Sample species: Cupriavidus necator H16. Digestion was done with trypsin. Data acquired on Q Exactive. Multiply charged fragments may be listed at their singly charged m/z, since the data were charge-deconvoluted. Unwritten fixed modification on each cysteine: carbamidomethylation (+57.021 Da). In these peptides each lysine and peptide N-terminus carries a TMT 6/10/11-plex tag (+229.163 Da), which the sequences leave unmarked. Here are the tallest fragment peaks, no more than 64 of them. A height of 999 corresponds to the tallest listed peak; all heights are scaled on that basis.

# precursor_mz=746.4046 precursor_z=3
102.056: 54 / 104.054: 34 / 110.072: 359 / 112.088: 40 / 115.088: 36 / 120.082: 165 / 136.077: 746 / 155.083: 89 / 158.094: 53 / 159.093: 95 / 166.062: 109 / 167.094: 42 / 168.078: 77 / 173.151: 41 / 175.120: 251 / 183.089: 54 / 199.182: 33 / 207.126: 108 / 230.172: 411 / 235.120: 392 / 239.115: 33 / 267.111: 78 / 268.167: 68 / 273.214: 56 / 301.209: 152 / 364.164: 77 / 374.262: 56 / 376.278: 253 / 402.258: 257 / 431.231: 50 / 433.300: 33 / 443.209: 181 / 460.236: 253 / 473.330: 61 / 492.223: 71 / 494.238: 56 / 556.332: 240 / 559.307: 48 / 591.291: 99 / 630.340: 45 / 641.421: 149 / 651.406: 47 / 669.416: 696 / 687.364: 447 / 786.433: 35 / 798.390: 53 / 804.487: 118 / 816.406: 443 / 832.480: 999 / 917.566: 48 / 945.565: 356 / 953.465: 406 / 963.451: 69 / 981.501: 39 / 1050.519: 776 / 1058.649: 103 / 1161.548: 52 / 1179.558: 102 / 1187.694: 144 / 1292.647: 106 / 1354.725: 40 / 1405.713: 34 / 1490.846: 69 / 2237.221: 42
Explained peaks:
* 175.120 = y1
* 460.236 = y4
* 559.307 = y5
* 630.340 = y6
* 687.364 = y7
* 816.406 = y8
* 953.465 = y9
* 1050.519 = y10
* 1179.558 = y11
* 1292.647 = y12
* 301.209 = b1
* 402.258 = b2
* 556.332 = b4
* 669.416 = b5
* 832.480 = b6
* 945.565 = b7
* 1058.649 = b8
* 1187.694 = b9
* 158.094 = y1-NH3
* 443.209 = y4-NH3
* 798.390 = y8-H2O
* 1161.548 = y11-H2O
* 651.406 = b5-H2O
* 273.214 = a1
* 374.262 = a2
* 641.421 = a5
* 804.487 = a6
* 917.566 = a7
* 155.083 = internal PG
* 207.126 = internal PH-CO
* 235.120 = internal PH
* 239.115 = internal HE-CO
* 267.111 = internal HE
* 268.167 = internal PGL
* 364.164 = internal EPH
* 431.231 = internal PGLY
* 492.223 = internal PHEGA
* 591.291 = internal PHEGAV
* 102.056 = Imm-E
* 104.054 = Imm-M
* 110.072 = Imm-H
* 112.088 = Imm-R-NH3
* 136.077 = Imm-Y
* 230.172 = intact tag
Matches:
1) ATPGLYILEPHEGAVPGMR [99%]
Molecular formula: C98[13C]4H162N25[15N]O28S
Theoretical neutral mass: 2236.1877 Da
Precursor mass error: +1.9 ppm
Matched intensity: 87%
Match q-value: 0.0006
Source protein: Methionine--tRNA ligase (metG, Q0K7K0)
Location: 666-684
Measured neutral mass: 2236.192 Da
Order not shown by the fragments: P3-G4, P16-M18